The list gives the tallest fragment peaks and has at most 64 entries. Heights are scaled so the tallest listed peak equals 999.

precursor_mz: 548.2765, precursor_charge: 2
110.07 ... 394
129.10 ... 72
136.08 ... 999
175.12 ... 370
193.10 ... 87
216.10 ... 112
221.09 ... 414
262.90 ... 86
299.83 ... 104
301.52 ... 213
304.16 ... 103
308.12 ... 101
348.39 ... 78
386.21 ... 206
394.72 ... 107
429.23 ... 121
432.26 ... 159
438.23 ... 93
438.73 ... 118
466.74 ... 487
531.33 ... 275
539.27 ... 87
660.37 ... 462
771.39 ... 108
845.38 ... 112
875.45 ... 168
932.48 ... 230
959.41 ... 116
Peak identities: y1 +R 175.12, y2 +E 304.16, y3 +K 432.26, y4 +V 531.33, y5 +E 660.37, y6^2 +Q 394.72, y7 +S 875.45, y7^2 438.23, y8 +G 932.48, y8^2 466.74, b2 +YG 221.09, b3 +S 308.12, y6-17^2 386.21, y7-18^2 429.23, a2 193.10, parent-18^2 539.27, internal SQ 216.10, imm(Y) 136.08
First choice: YGSQEVKER (99%)
Molecular formula: C46H74N14O17; Calculated monoisotopic mass: 1094.5356 Da; Cleavages seen: 8 of 8; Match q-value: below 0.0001; From protein: Acyl-CoA dehydrogenase family protein (OGH68_34460, A0ABY6IGC8); Position in protein: 90-98; Protein's organism: Streptomyces peucetius; Precursor neutral mass: 1094.538 Da

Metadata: Origin (species): Streptomyces peucetius subsp. caesius. The proteins underwent trypsin digestion. MS instrument: Q Exactive HF | fragmentation: HCD.